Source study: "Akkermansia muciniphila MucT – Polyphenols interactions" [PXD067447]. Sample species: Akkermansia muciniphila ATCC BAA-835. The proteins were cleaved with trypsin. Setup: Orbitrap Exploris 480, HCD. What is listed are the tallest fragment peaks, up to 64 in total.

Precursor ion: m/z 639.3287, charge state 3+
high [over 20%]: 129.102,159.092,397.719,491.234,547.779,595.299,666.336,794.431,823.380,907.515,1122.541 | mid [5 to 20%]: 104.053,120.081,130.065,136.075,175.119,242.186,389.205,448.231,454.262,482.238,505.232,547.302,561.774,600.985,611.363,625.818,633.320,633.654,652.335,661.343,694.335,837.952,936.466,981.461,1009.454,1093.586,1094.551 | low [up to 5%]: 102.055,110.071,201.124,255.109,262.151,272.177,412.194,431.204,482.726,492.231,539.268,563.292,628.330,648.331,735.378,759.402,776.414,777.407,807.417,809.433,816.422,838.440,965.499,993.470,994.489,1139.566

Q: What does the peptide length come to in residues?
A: It contains 14 residues.

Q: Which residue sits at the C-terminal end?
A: The residue is arginine (R).

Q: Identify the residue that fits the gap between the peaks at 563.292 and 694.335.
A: The two peaks differ by 131.043; this matches methionine (M), residue mass 131.040.

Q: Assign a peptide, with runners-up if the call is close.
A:
1) DRKYMEWLKAFWSR (confidence 99%)

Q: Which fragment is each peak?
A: imm E 102.055, imm M 104.053, imm F 120.081, imm Y 136.075, imm W 159.092, y1 175.119, internal LK 242.186, b2-NH3 255.109, y2 262.151, y6-NH3 2+ 389.205, y6 2+ 397.719, b6 2+ 412.194, y3-NH3 431.204, y3 448.231, y7 2+ 454.262, b7 2+ 505.232, y8 2+ 547.302, b8 2+ 561.774, b4 563.292, y4 595.299, y13 3+ 600.985, b9 2+ 625.818, precursor-H2O 3+ 633.320, precursor-NH3 3+ 633.654, y5-H2O 648.331, b10-H2O 2+ 652.335, b10 2+ 661.343, y5 666.336, b5 694.335, y6-H2O 776.414, y6-NH3 777.407, y6 794.431, b6 823.380, y7 907.515, a7 981.461, b7 1009.454, y8 1093.586, a8 1094.551, b8 1122.541